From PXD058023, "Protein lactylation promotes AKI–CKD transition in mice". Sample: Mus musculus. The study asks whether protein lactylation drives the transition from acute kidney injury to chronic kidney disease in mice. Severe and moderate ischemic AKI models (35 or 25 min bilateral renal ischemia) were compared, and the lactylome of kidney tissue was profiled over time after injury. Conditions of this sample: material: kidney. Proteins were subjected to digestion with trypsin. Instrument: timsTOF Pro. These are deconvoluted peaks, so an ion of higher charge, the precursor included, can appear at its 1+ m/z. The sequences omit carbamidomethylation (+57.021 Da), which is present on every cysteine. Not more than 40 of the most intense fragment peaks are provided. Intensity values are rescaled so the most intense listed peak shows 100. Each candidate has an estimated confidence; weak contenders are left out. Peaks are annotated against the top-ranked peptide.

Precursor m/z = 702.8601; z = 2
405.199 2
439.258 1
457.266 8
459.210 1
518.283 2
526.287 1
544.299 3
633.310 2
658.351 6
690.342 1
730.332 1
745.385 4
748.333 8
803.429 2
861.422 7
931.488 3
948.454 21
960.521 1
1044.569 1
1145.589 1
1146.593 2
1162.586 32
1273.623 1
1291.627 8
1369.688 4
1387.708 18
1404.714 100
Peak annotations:
405.199 y3 +EEK
518.283 y4 +L
633.310 y5 +D
748.333 y6 +D
861.422 y7 +I
948.454 y8 +S
1162.586 y9 +K(hib)
1291.627 y10 +E
457.266 b3 +LEK(hib)
544.299 b4 +S
730.332 y6-H2O
1273.623 y10-H2O
439.258 b3-H2O
526.287 b4-H2O
1404.714 precursor
Proposed peptide: LEK(hib)SIDDLEEK
Estimated confidence: 0.90
Modified residues: hydroxyisobutyrylation on K3; Elemental formula: C60H101N13O25; Monoisotopic mass: 1403.7032 Da; Mass error: +1.8 ppm; Share of listed intensity explained: 82%; Bond coverage: 8 of 10; Observed mass: 1403.706 Da; Residues the ladder does not order: E9-K11